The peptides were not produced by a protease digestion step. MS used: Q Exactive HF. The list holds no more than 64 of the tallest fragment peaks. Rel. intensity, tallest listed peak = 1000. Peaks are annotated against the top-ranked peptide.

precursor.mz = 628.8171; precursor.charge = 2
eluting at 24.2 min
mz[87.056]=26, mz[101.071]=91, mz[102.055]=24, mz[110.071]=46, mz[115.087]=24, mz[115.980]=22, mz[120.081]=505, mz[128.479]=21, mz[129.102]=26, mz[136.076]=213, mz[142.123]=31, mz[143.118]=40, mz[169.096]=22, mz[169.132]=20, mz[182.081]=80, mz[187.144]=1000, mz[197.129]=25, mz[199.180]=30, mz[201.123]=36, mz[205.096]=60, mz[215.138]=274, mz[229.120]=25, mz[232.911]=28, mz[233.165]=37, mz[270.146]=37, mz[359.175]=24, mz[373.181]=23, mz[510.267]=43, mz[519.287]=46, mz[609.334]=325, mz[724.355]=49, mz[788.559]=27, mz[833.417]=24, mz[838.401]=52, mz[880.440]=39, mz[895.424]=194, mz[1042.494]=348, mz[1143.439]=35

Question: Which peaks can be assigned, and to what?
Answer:
y1 182.081
y4 510.267
y5 609.334
y6 724.355
y7 838.401
y8 895.424
y9 1042.494
b2 215.138
b2-H2O 197.129
a2 187.144
internal-FG 205.096
immonium N 87.056
immonium F 120.081
immonium Y 136.076

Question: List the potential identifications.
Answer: {"TLFGNDVRTAY": "confident"}

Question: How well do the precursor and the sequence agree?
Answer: The calculated m/z equals 628.8171; accordingly, the error equals 0.0 ppm.